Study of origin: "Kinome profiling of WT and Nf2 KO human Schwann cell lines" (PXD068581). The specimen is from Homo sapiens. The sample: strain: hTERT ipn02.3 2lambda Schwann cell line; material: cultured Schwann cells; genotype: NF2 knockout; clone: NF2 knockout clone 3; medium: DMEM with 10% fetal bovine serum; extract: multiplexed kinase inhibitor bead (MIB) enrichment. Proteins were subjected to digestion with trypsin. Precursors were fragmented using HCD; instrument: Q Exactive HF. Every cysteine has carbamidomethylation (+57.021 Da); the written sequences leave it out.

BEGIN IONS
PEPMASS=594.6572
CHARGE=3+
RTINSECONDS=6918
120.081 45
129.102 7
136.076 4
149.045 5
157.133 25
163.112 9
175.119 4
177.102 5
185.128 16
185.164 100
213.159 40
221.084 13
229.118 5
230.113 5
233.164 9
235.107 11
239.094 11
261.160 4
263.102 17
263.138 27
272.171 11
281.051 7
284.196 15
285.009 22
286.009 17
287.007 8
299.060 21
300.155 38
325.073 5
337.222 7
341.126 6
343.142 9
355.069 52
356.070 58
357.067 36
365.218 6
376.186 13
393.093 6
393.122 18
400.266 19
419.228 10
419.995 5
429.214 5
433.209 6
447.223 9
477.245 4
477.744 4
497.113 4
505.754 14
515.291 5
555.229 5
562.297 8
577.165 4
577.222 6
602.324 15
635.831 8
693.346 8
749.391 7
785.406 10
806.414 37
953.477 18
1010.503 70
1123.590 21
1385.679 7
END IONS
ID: VIALDFLGFGFSDKPR (confidence 99%)
PTMs: none
Precursor mass error: -0.8 ppm
Source protein: Mesoderm-specific transcript homolog protein (MEST, Q5EB52)
Position in protein: 99-114
Organism: Homo sapiens
Measured neutral mass: 1780.950 Da
Order taken from the database: V1-I2
Assigned peaks: 175.119 (y1 +R) | 272.171 (y2 +P) | 400.266 (y3 +K) | 515.291 (y4 +D) | 602.324 (y5 +S) | 749.391 (y6 +F) | 806.414 (y7 +G) | 953.477 (y8 +F) | 477.245 (y8^2) | 1010.503 (y9 +G) | 505.754 (y9^2) | 1123.590 (y10 +L) | 562.297 (y10^2) | 635.831 (y11^2 +F) | 1385.679 (y12 +D) | 693.346 (y12^2) | 785.406 (y14^2 +AL) | 213.159 (b2 +VI) | 284.196 (b3 +A) | 185.164 (a2) | 157.133 (internal IA-CO) | 185.128 (internal IA) | 229.118 (internal LD) | 233.164 (internal FL-CO) | 235.107 (internal FS) | 261.160 (internal FL) | 263.102 (internal DF) | 300.155 (internal ALD) | 376.186 (internal LDF) | 433.209 (internal DFLG) | 447.223 (internal ALDF) | 120.081 (immonium F) | 477.744 (y8^2+i)